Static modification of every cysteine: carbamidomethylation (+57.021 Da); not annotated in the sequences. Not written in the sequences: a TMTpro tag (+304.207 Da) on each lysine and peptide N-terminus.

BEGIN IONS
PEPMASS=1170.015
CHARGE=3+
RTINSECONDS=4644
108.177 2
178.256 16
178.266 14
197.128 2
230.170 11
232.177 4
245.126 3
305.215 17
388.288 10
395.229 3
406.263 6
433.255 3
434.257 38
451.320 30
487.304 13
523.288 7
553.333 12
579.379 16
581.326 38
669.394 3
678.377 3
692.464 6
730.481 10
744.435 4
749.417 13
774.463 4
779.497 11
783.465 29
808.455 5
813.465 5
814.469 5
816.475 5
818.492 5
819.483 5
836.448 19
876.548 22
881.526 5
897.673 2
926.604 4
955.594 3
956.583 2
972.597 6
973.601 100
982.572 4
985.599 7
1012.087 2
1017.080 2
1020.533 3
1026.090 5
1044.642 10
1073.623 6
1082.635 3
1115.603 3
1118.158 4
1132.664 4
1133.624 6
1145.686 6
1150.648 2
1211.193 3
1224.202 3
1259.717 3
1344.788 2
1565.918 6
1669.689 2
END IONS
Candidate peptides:
1. EFPASPSIKPVTTSLAQTAPPSLQK: near certain, 99%
Formula: C141[13C]21H266N32[15N]6O46
Explained intensity: 80%
Cleavages seen: 21 of 24
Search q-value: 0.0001
From protein: Nascent polypeptide-associated complex subunit alpha, muscle-specific form (Naca, P70670)
Protein positions: 1600-1624
Protein's organism: Mus musculus
Assigned peaks:
y(1) 451.32
y(2) 579.38
y(3) 692.46
y(4) 779.50
y(5) 876.55
y(6) 973.60
y(6)^2+ 487.30
y(7) 1044.64
y(8) 1145.69
y(10) 1344.79
b(1) 434.26
b(2) 581.33
b(3) 678.38
b(4) 749.42
b(5) 836.45
b(7) 1020.53
b(8) 1133.62
b(9) 1565.92
b(9)^2+ 783.47
b(11)^2+ 881.53
b(13)^2+ 982.57
b(14)^2+ 1026.09
b(15)^2+ 1082.64
b(16)^2+ 1118.16
y(6)-H2O 955.59
y(6)-NH3 956.58
y(13)-H2O^2+ 814.47
b(8)-H2O 1115.60
b(9)-H2O^2+ 774.46
b(14)-H2O^2+ 1017.08
b(15)-H2O^2+ 1073.62
b(19)-NH3^2+ 1259.72
a(1) 406.26
a(2) 553.33
a(5) 808.46
internal PV 197.13
internal PPSL 395.23
internal PPSLQ 523.29
internal PSIK 730.48
internal PSIKPV 926.60
tag ion 305.22

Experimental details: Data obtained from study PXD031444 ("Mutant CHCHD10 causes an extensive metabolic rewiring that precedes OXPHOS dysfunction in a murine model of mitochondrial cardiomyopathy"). Biological source: Mus musculus. Digestion was done with trypsin. Mass spectrometer: Orbitrap Fusion Lumos. Fragmentation method: HCD.